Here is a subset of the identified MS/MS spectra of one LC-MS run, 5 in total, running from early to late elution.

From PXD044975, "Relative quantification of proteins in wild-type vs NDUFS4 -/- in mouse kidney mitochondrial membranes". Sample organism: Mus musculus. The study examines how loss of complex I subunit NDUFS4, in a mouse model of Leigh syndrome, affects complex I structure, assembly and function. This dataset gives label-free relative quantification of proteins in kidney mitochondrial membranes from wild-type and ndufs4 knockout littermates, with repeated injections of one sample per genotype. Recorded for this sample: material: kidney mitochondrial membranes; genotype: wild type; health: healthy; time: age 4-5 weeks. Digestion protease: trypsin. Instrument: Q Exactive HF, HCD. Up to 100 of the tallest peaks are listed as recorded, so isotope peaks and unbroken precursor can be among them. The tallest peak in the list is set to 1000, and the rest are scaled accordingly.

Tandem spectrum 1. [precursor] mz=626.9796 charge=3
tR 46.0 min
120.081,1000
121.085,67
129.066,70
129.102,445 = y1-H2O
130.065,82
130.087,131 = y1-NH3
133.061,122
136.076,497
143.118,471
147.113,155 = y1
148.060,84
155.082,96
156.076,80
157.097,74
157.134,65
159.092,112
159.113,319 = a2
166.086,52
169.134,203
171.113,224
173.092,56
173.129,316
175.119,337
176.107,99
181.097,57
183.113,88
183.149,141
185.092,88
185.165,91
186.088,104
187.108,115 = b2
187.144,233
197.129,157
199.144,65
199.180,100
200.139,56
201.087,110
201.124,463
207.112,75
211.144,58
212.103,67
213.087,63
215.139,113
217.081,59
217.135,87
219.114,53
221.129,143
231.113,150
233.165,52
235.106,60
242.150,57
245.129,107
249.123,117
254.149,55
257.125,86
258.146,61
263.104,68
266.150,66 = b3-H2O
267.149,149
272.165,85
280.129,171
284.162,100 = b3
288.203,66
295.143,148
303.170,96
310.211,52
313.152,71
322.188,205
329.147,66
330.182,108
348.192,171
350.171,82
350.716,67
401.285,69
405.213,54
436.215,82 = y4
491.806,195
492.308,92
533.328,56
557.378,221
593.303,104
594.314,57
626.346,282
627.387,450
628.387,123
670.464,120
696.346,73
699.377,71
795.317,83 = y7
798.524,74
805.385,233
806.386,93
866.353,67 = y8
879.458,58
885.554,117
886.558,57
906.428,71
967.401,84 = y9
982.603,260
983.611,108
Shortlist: {"SVPVSLQSLTADEDTGMK at M+1": "85%"}
Modified residues: none
Elemental formula: C78H132N20O31S
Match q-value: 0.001
Taxon: Mus musculus

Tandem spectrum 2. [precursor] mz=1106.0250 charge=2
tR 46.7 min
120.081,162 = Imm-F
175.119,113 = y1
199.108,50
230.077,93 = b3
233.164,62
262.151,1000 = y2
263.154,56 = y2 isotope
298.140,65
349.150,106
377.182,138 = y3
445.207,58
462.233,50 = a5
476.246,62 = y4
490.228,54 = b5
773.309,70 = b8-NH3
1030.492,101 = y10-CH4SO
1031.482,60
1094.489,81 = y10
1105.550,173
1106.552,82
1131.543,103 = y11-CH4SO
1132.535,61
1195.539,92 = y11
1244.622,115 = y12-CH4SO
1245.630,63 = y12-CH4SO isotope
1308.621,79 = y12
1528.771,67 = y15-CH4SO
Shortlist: {"GGDFLEGNIITGAQM(+15.99)SQVN(+0.98)SR": "90%"}
Modified residues: oxidation on M15 and deamidation on N19
Elemental formula: C91H147N27O35S
Precursor mass error: +3.7 ppm
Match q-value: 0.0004

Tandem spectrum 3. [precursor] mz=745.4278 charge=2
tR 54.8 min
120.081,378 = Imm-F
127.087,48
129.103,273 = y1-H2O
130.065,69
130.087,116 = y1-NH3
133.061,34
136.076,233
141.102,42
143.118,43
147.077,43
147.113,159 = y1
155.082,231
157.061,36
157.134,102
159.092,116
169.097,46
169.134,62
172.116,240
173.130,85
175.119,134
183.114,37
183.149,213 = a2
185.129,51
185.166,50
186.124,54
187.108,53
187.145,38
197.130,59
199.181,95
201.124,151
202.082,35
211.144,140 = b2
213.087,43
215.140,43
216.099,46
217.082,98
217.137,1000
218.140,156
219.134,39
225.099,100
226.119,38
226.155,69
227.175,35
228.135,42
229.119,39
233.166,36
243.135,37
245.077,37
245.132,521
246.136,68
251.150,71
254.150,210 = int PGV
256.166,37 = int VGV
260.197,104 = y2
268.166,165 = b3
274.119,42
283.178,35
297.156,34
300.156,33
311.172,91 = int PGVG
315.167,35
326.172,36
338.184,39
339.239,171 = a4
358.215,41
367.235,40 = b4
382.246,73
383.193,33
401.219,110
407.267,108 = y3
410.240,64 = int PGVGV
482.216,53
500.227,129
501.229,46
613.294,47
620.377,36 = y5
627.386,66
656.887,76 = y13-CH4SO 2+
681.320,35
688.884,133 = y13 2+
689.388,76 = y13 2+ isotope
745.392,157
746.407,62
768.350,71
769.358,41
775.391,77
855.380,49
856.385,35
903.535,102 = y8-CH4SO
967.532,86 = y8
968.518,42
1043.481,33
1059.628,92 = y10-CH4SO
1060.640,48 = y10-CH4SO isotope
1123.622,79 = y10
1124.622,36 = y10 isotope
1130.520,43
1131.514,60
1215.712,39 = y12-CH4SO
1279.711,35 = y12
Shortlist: {"LPGVGVSM(+15.99)LNVFLK": "99%"}
Modified residues: oxidation on M8
Elemental formula: C69H116N16O18S
Precursor mass error: +2.4 ppm
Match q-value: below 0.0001
Taxon: Mus musculus

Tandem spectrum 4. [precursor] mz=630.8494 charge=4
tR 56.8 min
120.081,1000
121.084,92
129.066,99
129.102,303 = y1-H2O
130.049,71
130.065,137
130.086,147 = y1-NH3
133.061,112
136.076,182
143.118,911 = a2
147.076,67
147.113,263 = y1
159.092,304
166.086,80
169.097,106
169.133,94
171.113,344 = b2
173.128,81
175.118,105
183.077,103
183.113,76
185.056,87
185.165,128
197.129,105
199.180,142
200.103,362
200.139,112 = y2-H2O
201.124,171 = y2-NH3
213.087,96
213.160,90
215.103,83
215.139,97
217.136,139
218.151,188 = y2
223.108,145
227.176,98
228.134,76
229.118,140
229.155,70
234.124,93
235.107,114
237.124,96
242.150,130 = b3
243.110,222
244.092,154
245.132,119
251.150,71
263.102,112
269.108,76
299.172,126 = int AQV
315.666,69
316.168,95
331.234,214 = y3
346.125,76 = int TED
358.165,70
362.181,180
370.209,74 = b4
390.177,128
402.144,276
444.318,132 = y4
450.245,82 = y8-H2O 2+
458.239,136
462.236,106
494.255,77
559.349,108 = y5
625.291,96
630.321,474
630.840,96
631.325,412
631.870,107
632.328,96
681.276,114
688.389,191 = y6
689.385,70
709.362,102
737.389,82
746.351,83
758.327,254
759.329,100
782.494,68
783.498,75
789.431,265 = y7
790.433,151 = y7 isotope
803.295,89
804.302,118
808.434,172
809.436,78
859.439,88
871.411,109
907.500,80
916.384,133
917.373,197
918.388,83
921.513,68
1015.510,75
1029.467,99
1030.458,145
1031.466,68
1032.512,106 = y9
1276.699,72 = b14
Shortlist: {"GIAQVAAATGHTVVLVDQTEDILAK": "99%"}
Modified residues: none
Elemental formula: C110H186N30O37
Precursor mass error: +3.6 ppm
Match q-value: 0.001
Taxon: Mus musculus

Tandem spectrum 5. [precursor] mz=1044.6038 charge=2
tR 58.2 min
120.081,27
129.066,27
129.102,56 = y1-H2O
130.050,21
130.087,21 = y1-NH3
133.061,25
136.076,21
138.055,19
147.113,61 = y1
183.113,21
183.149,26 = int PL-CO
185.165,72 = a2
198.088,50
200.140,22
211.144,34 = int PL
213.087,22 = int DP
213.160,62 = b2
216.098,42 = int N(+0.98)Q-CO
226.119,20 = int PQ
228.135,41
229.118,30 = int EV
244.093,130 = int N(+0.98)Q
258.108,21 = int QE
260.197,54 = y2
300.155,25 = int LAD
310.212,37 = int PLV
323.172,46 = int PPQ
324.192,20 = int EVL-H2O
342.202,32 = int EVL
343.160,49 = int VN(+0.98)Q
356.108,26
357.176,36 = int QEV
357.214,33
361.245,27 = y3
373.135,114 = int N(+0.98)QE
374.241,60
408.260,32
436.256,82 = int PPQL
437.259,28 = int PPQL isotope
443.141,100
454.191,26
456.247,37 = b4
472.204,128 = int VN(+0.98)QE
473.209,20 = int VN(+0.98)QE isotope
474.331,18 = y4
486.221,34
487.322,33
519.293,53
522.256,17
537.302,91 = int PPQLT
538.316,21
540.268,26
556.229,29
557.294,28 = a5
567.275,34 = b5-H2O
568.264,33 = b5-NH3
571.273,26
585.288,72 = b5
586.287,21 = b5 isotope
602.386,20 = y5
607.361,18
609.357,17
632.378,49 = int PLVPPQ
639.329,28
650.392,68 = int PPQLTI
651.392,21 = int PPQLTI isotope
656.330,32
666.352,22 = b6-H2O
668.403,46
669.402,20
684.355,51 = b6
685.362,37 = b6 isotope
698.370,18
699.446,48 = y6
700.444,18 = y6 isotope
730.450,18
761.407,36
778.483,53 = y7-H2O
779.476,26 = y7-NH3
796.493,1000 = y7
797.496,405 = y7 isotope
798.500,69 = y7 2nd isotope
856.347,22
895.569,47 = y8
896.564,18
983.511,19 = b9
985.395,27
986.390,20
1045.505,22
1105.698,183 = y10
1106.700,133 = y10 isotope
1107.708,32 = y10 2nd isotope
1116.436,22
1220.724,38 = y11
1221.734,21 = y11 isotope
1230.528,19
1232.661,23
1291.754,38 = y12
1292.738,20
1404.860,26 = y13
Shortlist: {"LVN(+0.98)QEVLADPLVPPQLTIK": "95%"}
Modified residues: deamidation on N3
Elemental formula: C96H162N22O29
Precursor mass error: +2.5 ppm
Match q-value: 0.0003
Taxon: Mus musculus